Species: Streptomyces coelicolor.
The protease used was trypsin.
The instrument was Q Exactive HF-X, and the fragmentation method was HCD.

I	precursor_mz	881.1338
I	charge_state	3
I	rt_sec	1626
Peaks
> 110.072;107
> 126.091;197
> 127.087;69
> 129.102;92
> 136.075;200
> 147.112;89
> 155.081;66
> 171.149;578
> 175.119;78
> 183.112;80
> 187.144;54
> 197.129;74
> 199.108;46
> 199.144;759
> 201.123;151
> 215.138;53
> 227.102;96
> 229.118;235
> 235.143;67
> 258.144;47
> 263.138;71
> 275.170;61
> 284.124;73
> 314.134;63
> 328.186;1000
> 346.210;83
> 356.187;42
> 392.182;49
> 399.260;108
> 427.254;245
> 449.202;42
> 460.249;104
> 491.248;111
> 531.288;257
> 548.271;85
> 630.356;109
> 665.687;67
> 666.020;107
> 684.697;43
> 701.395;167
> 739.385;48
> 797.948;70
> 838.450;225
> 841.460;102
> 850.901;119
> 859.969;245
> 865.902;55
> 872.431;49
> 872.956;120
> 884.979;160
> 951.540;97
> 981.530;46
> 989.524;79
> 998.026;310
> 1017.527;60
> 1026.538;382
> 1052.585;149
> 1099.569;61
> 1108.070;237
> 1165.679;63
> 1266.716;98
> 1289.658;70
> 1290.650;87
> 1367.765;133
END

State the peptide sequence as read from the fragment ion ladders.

The precursor at m/z 881.1338 with charge 3+ has a neutral mass of 2640.380 Da.

In the y series, reading runs from the C-terminus and begins at water plus a proton (19.018):
y1 147.112: +128.094 = K
y2 275.170: +128.058 = Q
y3 346.210: +71.040 = A
y4 460.249: +114.039 = N
y5 531.288: +71.039 = A
y6 630.356: +99.068 = V
y7 701.395: +71.039 = A
y8 838.450: +137.055 = H
y9 951.540: +113.090 = L/I
y10 1052.585: +101.045 = T
y12 1266.716: +214.131 = tentatively L/I + T, order unknown
y13 1367.765: +101.049 = T
MH+ - last y ion: 1273.62 = a gap (residues unknown)

b ions, from the N-terminus, starting at a proton (1.007):
b2 199.144: +198.137 = a gap consistent with V + V
b3 328.186: +129.042 = E
b4 427.254: +99.068 = V

b 427.254 plus y 1367.765 differs from the neutral mass plus two protons by 847.38 = a gap (residues unknown)

These singly charged ions give only part of the sequence: <198.137>EV<847.38>T<214.131>TLHAVANAQK. Read L as L or I.

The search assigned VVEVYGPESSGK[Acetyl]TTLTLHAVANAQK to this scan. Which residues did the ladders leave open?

198.137 = VV (calculated 198.137)
847.38 = YGPESSGK[Acetyl] (calculated 847.371)
214.131 = TL (calculated 214.132)
Whole peptide: calculated 2640.376 Da, measured 2640.380.

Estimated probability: 0.99
Peak identities:
mz,ion
110.072,H immonium
126.091,K(ac)-NH3 immonium
127.087,int GP-CO
129.102,y1-H2O
136.075,Y immonium
147.112,y1
155.081,int GP
171.149,a2
187.144,int TL-CO
197.129,int TL-H2O
199.108,int PE-CO
199.144,b2
201.123,int VE-CO
215.138,int TL
227.102,int PE
229.118,int VE
235.143,int VY-CO
258.144,y2-NH3
263.138,int VY
275.170,y2
284.124,int GPE
314.134,int PES
328.186,b3
346.210,y3
392.182,int EVY
399.260,a4
427.254,b4
449.202,int EVYG
460.249,y4
491.248,int VEVY
531.288,y5
630.356,y6
701.395,y7
797.948,y15^2
838.450,y8
841.460,y16^2
884.979,y17^2
951.540,y9
998.026,y19^2
1017.527,y20-H2O^2
1026.538,y20^2
1052.585,y10
1108.070,y21^2
1266.716,y12
1367.765,y13